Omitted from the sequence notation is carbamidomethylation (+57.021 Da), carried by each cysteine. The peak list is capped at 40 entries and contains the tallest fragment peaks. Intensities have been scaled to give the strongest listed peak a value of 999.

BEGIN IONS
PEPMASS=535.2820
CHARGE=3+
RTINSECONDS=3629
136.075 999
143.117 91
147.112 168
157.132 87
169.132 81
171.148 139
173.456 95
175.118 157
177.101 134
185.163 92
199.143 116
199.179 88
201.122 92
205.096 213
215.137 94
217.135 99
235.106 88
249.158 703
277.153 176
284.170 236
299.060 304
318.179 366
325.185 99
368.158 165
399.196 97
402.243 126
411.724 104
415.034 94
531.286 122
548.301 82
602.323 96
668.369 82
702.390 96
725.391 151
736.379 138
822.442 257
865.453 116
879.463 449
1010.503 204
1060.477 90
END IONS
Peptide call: LYGFLMGPGGLVDHK, 99%
Modified residues: none
Elemental formula: C75H114N18O19S
Calculated monoisotopic mass: 1602.8228 Da
Explained intensity: 64%
Cleavages seen: 9 of 14
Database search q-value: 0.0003
Order taken from the database: L1-Y2, G3-L5, G10-V12
Identified fragments: 136.075 is Imm-Y, 147.112 is y1+, 177.101 is internal GF-CO, 205.096 is internal GF, 249.158 is a2+, 277.153 is b2+, 284.170 is y2+, 318.179 is internal GFL, 325.185 is internal PGGL, 368.158 is internal YGF, 399.196 is y3+, 411.724 is y8++, 668.369 is y6+, 725.391 is y7+, 822.442 is y8+, 879.463 is y9+, 1010.503 is y10+

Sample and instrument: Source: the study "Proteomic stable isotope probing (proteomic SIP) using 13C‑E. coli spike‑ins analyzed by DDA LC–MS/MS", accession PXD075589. The sample: organism: mouse gut microbiome with Escherichia coli spike-in; material: feces peptides spiked with E. coli peptides; treatment: 13C-labeled E. coli peptide spike-in; dose: 50 atom% 13C. The sample was digested using trypsin. MS/MS on Orbitrap Fusion, fragmentation by HCD.